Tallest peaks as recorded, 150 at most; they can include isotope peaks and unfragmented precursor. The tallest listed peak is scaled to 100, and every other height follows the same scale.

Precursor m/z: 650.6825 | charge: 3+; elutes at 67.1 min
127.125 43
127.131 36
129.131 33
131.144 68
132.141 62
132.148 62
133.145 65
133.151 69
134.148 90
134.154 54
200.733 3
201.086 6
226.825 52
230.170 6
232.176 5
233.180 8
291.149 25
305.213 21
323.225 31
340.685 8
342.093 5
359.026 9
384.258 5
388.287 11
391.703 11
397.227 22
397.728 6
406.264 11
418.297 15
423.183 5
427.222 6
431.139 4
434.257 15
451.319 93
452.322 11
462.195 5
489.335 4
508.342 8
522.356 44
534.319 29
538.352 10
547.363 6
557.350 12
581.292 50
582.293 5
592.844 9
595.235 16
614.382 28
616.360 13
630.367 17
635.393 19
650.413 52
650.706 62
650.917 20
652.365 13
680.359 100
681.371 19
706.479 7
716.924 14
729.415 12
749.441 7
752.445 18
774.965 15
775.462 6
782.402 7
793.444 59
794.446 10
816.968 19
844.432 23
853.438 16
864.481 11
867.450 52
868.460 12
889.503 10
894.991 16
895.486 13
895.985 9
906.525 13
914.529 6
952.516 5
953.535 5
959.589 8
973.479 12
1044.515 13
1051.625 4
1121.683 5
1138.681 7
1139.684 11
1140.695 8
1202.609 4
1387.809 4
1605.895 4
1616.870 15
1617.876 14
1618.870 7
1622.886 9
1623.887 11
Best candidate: (+304.21)-EM(+15.99)VLLAEDDYK(+304.21), confident, 99%
Mods: a TMTpro tag on the N-terminus, oxidation on M2 and a TMTpro tag on K11 | Calculated monoisotopic mass: 1949.0313 Da | Share of listed intensity explained: 54% | Bonds covered: 10 of 10 | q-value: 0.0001 | Protein's organism: Bdellovibrio bacteriovorus | Stretches of unproven order: none
Assigned peaks: 127.125: tag reporter, 127.131: tag reporter, 129.131: tag reporter, 131.144: tag reporter, 132.141: tag reporter, 132.148: tag reporter, 133.145: tag reporter, 133.151: tag reporter, 134.148: tag reporter, 134.154: tag reporter, 305.213: whole tag, 406.264: a1, 431.139: internal AEDD, 434.257: b1, 451.319: y1, 452.322: y1 M+1, 581.292: b2, 582.293: b2 M+1, 614.382: y2, 616.360: b3-CH4SO, 652.365: a3, 680.359: b3, 729.415: y3, 793.444: b4, 794.446: b4 M+1, 844.432: y4, 906.525: b5, 973.479: y5, 1044.515: y6

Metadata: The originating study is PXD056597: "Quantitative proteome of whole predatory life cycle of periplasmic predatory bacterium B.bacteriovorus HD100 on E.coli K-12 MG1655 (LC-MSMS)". Sampled organism(s): Bdellovibrio bacteriovorus HD100. Experimental condition: strain: HD100 and K-12 MG1655; material: cell pellet; genotype: wild type; medium: Ca/HEPES buffer. For digestion, trypsin was used. Measurements were performed with Orbitrap Fusion Lumos as the instrument.